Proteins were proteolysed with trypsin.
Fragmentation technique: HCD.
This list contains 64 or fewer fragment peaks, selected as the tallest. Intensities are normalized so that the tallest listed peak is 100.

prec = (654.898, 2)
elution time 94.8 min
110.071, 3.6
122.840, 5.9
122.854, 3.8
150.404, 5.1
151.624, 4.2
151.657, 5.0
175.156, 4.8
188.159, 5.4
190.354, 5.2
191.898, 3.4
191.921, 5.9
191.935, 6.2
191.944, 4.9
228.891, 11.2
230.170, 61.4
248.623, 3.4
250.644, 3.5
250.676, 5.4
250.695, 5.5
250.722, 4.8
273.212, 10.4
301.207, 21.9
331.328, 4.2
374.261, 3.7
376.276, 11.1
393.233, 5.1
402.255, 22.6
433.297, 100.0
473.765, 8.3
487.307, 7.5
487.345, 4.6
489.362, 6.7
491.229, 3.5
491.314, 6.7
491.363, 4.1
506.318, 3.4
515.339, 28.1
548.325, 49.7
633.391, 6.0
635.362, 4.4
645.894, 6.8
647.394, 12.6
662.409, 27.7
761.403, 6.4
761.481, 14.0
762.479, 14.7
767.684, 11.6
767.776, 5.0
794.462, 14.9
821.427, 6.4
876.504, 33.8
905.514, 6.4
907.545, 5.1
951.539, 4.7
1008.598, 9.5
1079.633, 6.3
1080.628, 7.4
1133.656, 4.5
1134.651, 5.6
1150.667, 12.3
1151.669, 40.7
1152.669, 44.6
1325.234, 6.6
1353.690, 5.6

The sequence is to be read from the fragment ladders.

The 2+ precursor at m/z 654.898 corresponds to a neutral mass of 1307.781 Da.

y fragments, read from the C-terminus, starting with one water and one proton (19.018):
y1 376.276: +357.258 = K(+229.16)
y2 433.297: +57.021 = G
y3 548.325: +115.028 = tentatively D
y4 647.394: +99.069 = V
y5 794.462: +147.068 = F
y6 907.545: +113.083 = L/I
y7 1008.598: +101.053 = T
Gap between the last y ion and the whole peptide (MH+): 300.19 = A with the terminal +229.16

b ions read from the N-terminal end; the starting point is a proton (1.007):
b1 301.207: +300.200 = A with the terminal +229.16
b2 402.255: +101.048 = T
b3 515.339: +113.084 = L/I
b4 662.409: +147.070 = F
b5 761.481: +99.072 = V
b6 876.504: +115.023 = tentatively D
Going from the last b ion to the whole peptide (MH+ minus water): 414.27 = a gap that fits G + K(+229.16) (order open)

Putting the steps together: [TMT6plex]-ATLFV[115.023 Da]GK[TMT6plex]. This is not a full sequence. L is written for L/I.

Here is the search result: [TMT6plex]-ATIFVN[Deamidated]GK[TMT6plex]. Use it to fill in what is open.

N[Deamidated] accounts for the 115.023 gap (calc. 115.027).
The whole peptide comes to 1307.785 Da, against 1307.781 measured.

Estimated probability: 0.99
Labelled peaks:
y1: 376.276
y2: 433.297
y3: 548.325
y4: 647.394
y5: 794.462
y6: 907.545
y7: 1008.598
b1: 301.207
b2: 402.255
b3: 515.339
b4: 662.409
b5: 761.481
b6: 876.504
a1: 273.212
a2: 374.261
a3: 487.345
p-H2O^2: 645.894
tag ion: 230.170